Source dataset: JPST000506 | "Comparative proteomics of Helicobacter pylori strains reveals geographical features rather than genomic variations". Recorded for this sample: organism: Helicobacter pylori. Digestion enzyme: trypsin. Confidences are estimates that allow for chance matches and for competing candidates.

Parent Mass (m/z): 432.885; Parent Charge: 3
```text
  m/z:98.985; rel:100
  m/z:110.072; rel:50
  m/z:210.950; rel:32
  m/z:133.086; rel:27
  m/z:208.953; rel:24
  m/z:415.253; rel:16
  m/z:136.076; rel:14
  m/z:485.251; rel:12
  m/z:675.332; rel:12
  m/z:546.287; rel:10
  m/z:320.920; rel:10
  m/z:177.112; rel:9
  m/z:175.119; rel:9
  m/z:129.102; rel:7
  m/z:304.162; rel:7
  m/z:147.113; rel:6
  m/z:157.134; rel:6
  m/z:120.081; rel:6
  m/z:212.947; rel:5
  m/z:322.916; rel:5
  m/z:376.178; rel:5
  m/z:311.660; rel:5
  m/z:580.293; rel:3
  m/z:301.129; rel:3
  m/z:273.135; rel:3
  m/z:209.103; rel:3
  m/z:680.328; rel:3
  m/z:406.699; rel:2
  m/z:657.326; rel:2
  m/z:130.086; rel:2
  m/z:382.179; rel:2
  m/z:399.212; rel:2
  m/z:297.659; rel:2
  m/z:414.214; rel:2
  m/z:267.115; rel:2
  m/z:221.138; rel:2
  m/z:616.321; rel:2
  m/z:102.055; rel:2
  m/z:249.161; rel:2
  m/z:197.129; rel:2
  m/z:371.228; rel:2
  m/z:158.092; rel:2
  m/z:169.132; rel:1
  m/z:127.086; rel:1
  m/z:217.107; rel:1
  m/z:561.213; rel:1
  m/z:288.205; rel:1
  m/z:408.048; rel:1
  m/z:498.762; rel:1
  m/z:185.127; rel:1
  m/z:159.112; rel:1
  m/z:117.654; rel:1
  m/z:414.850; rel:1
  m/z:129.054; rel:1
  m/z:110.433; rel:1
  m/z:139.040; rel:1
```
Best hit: HYLAHEIEER
Posterior probability: 99%
Other candidates: none
Modified residues: none | Chemical formula: C57H85N17O18 | Backbone bonds with an ion: 9 of 9 | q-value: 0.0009 | From protein: Polyphosphate kinase (ppk, O25654) | Protein positions: 81-90 | Protein's organism: Helicobacter pylori | Neutral mass: 1295.633 Da
Fragment annotation: 102.06 -> immonium E | 110.07 -> immonium H | 136.08 -> immonium Y | 158.09 -> y1-NH3 | 175.12 -> y1 | 217.11 -> y3++ | 273.14 -> a2 | 301.13 -> b2 | 304.16 -> y2 | 311.66 -> b5++ | 376.18 -> b6++ | 406.70 -> y6++ | 414.21 -> b3 | 485.25 -> b4 | 498.76 -> y8++ | 546.29 -> y4 | 580.29 -> y9++ | 657.33 -> y5-H2O | 675.33 -> y5